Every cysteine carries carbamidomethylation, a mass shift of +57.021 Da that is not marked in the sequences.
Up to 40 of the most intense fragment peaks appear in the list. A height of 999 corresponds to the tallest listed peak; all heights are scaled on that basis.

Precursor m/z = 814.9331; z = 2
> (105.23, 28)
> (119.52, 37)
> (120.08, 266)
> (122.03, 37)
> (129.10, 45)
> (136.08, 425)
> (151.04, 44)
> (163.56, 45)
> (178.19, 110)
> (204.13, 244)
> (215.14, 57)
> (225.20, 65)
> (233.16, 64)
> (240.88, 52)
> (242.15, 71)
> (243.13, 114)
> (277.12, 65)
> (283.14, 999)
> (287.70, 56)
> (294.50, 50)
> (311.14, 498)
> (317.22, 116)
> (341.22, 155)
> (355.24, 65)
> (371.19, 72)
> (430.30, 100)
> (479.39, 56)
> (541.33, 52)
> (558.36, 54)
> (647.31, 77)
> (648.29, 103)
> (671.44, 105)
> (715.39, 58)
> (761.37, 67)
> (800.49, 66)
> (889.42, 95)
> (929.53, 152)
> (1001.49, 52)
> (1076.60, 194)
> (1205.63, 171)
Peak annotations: 204.13 (y2+), 317.22 (y3+), 430.30 (y4+), 558.36 (y5+), 671.44 (y6+), 929.53 (y8+), 1076.60 (y9+), 1205.63 (y10+), 311.14 (b2+), 129.10 (y1-H2O+), 541.33 (y5-NH3+), 283.14 (a2+), 215.14 (int. IE-CO), 242.15 (int. LQ), 243.13 (int. IE), 277.12 (int. EF), 371.19 (int. ELQ), 120.08 (imm. F), 136.08 (imm. Y)
Putative IDs:
- YFIEFEELQLLGK, secure, 99%
Modified residues: none; Formula: C79H117N15O22; Theoretical neutral mass: 1627.8498 Da; Error: +1.2 ppm; Bond coverage: 9 of 12; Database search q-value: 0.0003; Observed mass: 1627.852 Da; Stretches of unproven order: Y1-F2, G12-K13

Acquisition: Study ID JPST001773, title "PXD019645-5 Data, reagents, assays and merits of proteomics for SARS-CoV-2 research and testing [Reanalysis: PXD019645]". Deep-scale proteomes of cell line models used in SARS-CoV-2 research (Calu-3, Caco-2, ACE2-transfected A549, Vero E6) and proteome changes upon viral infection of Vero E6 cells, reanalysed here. Proteins were digested with trypsin. Measurements were performed with Orbitrap Fusion Lumos as the instrument.